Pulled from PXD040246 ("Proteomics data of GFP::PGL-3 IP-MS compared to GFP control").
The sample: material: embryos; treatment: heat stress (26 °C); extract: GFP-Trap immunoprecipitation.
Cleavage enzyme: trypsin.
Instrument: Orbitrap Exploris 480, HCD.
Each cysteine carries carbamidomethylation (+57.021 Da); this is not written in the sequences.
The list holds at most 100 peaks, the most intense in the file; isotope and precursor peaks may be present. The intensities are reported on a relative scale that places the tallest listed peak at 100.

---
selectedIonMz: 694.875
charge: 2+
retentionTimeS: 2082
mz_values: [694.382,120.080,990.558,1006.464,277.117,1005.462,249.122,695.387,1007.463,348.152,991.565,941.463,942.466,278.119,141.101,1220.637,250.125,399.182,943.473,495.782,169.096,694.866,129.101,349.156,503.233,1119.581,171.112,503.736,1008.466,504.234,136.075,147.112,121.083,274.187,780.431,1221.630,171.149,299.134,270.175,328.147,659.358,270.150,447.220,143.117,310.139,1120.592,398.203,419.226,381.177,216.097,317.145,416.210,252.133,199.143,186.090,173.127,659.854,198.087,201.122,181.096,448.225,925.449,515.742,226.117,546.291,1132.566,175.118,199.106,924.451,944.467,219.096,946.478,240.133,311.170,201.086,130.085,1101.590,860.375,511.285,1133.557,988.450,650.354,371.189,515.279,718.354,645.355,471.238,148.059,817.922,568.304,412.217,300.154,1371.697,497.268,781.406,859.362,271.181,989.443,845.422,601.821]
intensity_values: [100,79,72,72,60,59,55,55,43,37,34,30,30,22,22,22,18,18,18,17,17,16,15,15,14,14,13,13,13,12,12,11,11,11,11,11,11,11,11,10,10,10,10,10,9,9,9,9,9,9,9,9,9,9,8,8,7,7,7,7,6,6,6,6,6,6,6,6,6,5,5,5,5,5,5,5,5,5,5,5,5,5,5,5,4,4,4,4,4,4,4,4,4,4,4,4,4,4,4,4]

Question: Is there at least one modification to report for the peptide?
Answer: Negative.

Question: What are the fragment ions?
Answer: 990.558 y_8, 991.565 y_8 M+1, 141.101 a_2, 1220.637 y_10, 399.182 b_4, 495.782 y_8 2+, 169.096 b_2, 129.101 y_1-H2O, 136.075 imm(Y), 147.112 y_1, 780.431 y_6, 1221.630 y_10 M+1, 328.147 internal PTE, 659.358 y_11 2+, 310.139 internal PTE-H2O, 381.177 b_4-H2O, 252.133 b_3-H2O, 659.854 y_11 2+ M+1, 130.085 y_1-NH3, 1101.590 y_9-H2O, 650.354 y_11-H2O 2+, 371.189 a_4, 568.304 internal PLTQQ, 601.821 y_10-H2O 2+

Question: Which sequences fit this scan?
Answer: APTEPLTQQYLK (0.99)

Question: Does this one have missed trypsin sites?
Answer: None present.